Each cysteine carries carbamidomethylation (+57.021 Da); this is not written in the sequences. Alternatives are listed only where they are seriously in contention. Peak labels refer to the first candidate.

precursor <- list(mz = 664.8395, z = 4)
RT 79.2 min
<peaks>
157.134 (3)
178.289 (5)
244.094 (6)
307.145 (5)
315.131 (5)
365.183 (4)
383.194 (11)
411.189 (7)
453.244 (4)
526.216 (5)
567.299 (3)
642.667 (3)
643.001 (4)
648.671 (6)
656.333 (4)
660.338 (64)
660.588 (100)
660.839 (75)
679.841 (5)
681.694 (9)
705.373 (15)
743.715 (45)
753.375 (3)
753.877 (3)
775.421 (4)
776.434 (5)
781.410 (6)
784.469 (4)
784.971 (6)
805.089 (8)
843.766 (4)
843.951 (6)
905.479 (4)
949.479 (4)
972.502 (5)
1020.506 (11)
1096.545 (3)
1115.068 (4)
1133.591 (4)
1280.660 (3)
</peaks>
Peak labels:
* 307.145 = y2
* 776.434 = y6
* 905.479 = y7
* 453.244 = y7 2+
* 1020.506 = y8
* 1133.591 = y9
* 567.299 = y9 2+
* 1280.660 = y10
* 775.421 = y13 2+
* 843.951 = y14 2+
* 972.502 = y16 2+
* 648.671 = y16 3+
* 681.694 = y17 3+
* 705.373 = y18 3+
* 1115.068 = y19 2+
* 743.715 = y19 3+
* 781.410 = y20 3+
* 805.089 = y21 3+
* 244.094 = b2
* 315.131 = b3
* 411.189 = b4-NH3
* 526.216 = b5-NH3
* 679.841 = b13-H2O 2+
* 753.375 = b14-H2O 2+
* 660.338 = precursor-H2O 4+
* 660.588 = precursor-NH3 4+
* 660.839 = precursor-NH3 4+ isotope
* 753.877 = b14-H2O 2+ isotope
Match: QDAIDAVEQHGIVFIDEIDKICK, 0.99
Modified residues: only the fixed ones; Chemical formula: C116H186N30O39S; Matched intensity: 89%; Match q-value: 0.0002; Observed mass: 2655.329 Da; Order not fixed by the main ion series: Q1-D2, E8-Q9, G11-V13, I18-I21, C22-K23

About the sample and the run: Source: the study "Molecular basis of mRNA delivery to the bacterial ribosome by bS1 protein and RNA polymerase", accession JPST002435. Organism of origin: Escherichia coli. Conditions of this sample: fraction: peptide SEC fraction 7. The protease used was trypsin. Instrument: Orbitrap Fusion Lumos (fragmentation by HCD).